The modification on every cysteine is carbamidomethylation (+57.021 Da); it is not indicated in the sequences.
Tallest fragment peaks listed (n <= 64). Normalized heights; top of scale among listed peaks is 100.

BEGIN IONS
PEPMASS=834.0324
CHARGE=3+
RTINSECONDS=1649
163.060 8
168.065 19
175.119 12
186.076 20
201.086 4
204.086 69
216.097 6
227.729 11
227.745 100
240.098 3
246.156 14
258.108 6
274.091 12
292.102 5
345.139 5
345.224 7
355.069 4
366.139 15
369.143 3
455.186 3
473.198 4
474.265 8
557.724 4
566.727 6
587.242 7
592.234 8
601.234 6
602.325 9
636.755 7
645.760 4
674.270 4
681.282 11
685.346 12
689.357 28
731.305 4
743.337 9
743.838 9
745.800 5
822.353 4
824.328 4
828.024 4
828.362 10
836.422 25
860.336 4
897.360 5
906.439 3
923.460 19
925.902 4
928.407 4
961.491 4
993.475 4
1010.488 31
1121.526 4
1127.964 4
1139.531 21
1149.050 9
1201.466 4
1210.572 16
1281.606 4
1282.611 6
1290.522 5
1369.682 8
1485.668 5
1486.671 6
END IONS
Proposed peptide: AADSQNSGEGNTSAAESSFSQEVAR
Estimated probability: 99%
Modifications: none
Formula: C98H154N32O45
Monoisotopic mass: 2499.0746 Da
Precursor error: +0.3 ppm
Cleavages seen: 18 of 24
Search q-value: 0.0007
Precursor neutral mass: 2499.075 Da
Residues whose order the peaks leave open: A1-D3, G8-E9, G10-S13
Interpreted peaks:
mz,ion
175.119,y(1)
246.156,y(2)
345.224,y(3)
474.265,y(4)
602.325,y(5)
689.357,y(6)
836.422,y(7)
923.460,y(8)
1010.488,y(9)
1139.531,y(10)
1210.572,y(11)
1281.606,y(12)
258.108,b(3)
345.139,b(4)
473.198,b(5)
587.242,b(6)
674.270,b(7)
860.336,b(9)
1290.522,b(14)
906.439,y(8)-NH3
1121.526,y(10)-H2O
240.098,b(3)-H2O
455.186,b(5)-H2O
1201.466,b(13)-H2O
828.024,precursor-H2O³⁺
828.362,precursor-NH3³⁺
1282.611,y(12) iso1

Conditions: Proteins were proteolysed with trypsin. The spectra were recorded with HCD fragmentation.